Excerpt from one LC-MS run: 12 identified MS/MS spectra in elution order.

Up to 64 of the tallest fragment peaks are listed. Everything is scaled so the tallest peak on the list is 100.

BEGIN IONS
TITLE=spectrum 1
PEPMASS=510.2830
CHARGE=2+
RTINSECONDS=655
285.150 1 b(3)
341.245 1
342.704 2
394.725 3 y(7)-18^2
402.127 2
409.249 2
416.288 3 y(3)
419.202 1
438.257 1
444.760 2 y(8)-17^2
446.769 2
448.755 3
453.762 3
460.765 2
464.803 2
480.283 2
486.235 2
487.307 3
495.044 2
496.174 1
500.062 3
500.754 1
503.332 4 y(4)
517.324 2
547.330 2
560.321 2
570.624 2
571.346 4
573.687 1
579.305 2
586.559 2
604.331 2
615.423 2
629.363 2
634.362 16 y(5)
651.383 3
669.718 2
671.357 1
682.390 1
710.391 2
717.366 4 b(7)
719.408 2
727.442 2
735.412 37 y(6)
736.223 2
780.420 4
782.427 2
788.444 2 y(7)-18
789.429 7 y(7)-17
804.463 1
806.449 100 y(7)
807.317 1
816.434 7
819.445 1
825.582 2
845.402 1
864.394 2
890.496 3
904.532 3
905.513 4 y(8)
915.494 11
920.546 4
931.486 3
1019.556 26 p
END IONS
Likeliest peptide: NVATMSIKR
ID confidence: 99%
Matched intensity: 64%

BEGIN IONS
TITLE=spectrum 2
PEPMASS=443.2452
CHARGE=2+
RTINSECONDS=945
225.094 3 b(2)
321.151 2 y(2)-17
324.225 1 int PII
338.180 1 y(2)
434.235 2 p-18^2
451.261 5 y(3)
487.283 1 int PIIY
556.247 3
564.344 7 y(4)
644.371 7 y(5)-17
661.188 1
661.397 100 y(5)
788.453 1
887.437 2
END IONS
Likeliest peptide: SHPIIYR
ID confidence: 90%
Other possibilities: SHLLLLCS, 5%
Different peptides fit this precursor.
Matched intensity: 95%

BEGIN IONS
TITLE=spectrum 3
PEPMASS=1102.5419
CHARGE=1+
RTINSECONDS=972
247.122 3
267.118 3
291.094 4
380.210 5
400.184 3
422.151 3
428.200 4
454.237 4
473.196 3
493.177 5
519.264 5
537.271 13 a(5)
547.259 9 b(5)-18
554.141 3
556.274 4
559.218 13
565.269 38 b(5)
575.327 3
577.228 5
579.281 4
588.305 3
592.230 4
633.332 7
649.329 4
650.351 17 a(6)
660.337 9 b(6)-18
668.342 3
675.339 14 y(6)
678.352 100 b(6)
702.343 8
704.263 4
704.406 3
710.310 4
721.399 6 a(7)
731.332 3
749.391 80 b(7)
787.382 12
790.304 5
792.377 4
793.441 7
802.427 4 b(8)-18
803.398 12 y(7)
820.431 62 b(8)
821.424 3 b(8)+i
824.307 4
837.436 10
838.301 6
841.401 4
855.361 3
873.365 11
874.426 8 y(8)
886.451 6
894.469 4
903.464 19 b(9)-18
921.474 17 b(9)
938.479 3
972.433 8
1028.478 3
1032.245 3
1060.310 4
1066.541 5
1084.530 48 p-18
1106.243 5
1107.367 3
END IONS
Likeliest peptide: EVAQHLAATY
ID confidence: 99%
Matched intensity: 67%

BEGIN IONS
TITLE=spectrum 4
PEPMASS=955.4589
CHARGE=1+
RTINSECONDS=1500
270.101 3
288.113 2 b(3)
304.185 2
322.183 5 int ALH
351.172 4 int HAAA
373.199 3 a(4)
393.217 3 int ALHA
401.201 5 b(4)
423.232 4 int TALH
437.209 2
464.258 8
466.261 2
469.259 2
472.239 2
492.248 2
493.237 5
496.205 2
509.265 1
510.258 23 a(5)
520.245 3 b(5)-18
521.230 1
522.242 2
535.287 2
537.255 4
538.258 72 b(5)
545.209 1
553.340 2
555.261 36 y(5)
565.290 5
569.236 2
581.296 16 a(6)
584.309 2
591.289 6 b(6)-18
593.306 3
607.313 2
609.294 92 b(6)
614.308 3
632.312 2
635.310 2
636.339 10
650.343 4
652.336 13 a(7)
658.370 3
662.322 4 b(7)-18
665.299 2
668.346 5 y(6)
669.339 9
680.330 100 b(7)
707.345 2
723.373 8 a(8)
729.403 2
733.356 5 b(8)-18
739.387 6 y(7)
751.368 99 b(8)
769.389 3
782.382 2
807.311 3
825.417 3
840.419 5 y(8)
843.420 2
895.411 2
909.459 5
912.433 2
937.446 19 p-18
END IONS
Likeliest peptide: DTALHAAAW
ID confidence: 99%
Matched intensity: 83%

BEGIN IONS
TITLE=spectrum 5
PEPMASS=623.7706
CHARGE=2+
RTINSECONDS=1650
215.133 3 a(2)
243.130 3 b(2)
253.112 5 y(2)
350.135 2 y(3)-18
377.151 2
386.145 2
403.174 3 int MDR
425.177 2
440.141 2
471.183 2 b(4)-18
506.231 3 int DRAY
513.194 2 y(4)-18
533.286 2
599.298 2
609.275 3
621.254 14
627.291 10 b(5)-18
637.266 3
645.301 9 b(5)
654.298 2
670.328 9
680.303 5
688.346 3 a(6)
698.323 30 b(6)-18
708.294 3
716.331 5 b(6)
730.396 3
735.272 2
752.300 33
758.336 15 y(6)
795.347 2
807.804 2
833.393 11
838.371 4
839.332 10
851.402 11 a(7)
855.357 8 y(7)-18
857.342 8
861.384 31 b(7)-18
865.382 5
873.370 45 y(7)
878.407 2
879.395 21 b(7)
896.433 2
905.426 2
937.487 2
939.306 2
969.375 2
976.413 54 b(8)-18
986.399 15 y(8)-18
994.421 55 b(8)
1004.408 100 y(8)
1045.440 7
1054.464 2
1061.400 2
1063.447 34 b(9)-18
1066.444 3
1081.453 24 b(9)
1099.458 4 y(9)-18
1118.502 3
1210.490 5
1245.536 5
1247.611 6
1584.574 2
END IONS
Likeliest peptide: EIMDRAYDSF
ID confidence: 99%
Matched intensity: 73%

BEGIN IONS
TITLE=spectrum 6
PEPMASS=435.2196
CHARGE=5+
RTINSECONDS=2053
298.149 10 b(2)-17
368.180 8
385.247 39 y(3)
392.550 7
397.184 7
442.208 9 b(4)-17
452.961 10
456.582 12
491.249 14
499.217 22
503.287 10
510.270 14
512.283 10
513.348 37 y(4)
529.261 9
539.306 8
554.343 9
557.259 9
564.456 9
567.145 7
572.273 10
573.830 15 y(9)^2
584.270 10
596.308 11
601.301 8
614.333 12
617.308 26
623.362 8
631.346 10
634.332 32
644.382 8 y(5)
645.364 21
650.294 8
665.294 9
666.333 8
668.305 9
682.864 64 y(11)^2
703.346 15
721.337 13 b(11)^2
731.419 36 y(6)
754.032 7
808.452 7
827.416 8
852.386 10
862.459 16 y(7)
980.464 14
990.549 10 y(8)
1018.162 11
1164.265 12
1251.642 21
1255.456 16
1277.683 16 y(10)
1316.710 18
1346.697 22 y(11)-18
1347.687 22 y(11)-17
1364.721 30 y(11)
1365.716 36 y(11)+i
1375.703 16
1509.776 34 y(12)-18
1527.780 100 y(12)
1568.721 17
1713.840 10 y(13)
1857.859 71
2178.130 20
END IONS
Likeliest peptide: WKGSWYSMRKMSMKIRP
ID confidence: 99%
Matched intensity: 46%

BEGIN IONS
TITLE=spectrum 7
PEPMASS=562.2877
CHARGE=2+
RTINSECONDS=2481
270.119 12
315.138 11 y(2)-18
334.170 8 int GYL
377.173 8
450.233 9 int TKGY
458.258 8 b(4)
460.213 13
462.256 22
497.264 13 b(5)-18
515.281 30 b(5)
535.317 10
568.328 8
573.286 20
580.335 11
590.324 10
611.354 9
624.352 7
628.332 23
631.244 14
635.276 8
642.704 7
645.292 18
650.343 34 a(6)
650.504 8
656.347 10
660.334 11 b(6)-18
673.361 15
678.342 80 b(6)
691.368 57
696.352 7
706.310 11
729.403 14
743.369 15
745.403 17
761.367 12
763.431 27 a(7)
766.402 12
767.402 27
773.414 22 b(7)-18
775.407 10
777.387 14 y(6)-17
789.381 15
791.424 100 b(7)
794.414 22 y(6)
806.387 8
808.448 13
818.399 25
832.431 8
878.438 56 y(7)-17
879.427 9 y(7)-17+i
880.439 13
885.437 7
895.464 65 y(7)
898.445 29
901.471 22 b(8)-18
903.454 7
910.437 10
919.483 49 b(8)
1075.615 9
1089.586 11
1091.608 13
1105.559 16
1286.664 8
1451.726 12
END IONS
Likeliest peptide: DLTKGYLQW
ID confidence: 99%
Matched intensity: 49%

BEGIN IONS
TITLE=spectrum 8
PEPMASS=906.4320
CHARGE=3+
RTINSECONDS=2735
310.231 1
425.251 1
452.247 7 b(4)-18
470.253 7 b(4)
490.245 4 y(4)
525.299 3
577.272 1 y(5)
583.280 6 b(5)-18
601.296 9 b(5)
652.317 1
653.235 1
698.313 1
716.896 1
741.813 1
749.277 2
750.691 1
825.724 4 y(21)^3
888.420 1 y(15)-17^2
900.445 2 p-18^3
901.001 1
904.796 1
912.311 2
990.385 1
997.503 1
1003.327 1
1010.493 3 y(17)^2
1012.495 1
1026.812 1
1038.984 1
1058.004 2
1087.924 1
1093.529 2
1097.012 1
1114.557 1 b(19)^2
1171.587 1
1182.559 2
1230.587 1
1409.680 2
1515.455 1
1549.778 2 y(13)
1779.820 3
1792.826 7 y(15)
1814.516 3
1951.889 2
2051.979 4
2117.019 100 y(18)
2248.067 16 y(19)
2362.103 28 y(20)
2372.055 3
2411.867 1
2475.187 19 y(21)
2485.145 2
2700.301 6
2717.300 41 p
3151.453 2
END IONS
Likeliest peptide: EILNMPNLNEEQRNGFIQSLKDD
ID confidence: 90%
Matched intensity: 80%

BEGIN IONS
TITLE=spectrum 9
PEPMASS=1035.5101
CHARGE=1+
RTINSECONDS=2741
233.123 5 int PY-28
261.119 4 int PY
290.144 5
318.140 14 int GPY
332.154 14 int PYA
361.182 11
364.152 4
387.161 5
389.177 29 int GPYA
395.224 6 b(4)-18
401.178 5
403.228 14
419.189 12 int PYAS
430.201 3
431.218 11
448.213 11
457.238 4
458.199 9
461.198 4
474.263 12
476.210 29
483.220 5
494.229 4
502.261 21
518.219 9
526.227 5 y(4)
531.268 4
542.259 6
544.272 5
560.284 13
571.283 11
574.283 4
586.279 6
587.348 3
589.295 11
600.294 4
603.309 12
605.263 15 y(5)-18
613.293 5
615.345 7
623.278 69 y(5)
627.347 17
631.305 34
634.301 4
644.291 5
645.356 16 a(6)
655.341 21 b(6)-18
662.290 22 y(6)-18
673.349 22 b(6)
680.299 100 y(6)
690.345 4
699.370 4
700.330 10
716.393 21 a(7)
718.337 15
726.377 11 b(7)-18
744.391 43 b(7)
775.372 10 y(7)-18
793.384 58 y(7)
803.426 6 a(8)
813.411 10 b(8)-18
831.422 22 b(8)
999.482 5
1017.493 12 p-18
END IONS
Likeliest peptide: EIIGPYASW
ID confidence: 99%
Matched intensity: 61%

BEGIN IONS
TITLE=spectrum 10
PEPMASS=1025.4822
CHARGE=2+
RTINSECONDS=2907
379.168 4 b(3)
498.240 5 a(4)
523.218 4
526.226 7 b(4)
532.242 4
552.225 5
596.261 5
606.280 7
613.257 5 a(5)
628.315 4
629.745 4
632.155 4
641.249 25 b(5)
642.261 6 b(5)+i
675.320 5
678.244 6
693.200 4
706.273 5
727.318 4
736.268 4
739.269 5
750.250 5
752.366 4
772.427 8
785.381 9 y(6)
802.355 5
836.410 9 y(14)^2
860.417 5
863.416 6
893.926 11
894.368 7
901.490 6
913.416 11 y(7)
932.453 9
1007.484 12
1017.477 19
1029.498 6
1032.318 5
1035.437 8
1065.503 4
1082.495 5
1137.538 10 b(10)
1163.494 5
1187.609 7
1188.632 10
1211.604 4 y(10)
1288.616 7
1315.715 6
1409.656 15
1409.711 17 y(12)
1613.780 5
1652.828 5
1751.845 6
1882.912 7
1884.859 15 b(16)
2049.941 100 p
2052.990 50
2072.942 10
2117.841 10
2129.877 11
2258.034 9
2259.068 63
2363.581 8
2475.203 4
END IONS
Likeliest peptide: TYNFDPTANLQTKEFNF
ID confidence: 90%
Matched intensity: 34%

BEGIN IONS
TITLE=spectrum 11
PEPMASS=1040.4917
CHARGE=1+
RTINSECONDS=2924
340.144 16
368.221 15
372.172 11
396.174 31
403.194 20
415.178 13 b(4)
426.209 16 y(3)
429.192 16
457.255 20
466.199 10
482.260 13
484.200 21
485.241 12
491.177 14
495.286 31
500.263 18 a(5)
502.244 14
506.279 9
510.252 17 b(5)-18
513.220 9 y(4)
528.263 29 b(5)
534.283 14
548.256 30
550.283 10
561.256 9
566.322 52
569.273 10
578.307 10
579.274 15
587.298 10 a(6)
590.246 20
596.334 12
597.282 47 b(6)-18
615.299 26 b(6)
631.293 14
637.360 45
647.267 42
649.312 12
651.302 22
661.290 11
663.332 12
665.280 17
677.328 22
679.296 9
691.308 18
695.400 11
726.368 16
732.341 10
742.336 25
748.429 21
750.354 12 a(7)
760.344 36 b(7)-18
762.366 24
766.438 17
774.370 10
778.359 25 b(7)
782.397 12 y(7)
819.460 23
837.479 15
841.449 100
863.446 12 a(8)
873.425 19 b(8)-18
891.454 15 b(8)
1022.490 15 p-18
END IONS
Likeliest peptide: EEVGLSYLM
ID confidence: 99%
Matched intensity: 26%

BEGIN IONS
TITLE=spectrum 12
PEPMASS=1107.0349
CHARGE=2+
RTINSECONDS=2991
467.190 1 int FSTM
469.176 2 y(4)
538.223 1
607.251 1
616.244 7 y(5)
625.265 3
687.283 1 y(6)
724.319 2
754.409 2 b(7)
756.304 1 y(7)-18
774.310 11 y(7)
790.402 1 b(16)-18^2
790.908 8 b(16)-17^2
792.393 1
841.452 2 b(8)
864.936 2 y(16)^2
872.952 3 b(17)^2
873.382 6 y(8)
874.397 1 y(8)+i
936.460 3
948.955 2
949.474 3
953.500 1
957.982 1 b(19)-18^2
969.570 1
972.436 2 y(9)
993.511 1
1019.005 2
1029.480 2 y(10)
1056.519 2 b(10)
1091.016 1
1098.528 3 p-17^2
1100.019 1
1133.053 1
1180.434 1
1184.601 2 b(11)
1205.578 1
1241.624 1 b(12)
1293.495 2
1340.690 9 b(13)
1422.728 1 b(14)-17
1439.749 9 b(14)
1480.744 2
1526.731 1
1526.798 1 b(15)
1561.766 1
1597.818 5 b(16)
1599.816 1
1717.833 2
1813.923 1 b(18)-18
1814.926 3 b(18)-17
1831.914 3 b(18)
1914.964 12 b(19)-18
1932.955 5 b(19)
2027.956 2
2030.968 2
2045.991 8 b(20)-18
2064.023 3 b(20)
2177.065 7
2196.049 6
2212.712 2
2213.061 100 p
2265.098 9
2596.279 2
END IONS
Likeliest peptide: LAENGRLSNTQGVVSAFSTMM
ID confidence: 99%
Matched intensity: 78%

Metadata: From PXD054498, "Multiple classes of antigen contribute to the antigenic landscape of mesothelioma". The sample comes from Homo sapiens. The study maps the HLA class I immunopeptidome of mesothelioma to find candidate vaccine antigens such as cancer-testis antigens, endogenous retrovirus peptides and modified peptides. This deposit holds four pleural effusion cell samples, one per patient with epithelioid mesothelioma, each analysed once; there is no control group. Recorded for this sample: material: pleural effusion cells; clinical group: epithelioid malignant pleural mesothelioma; extract: HLA class I peptides (W6/32 immunoprecipitation). The peptides went into the measurement without being digested by a protease. The mass spectrometer was Bruker Daltonics timsTOF series.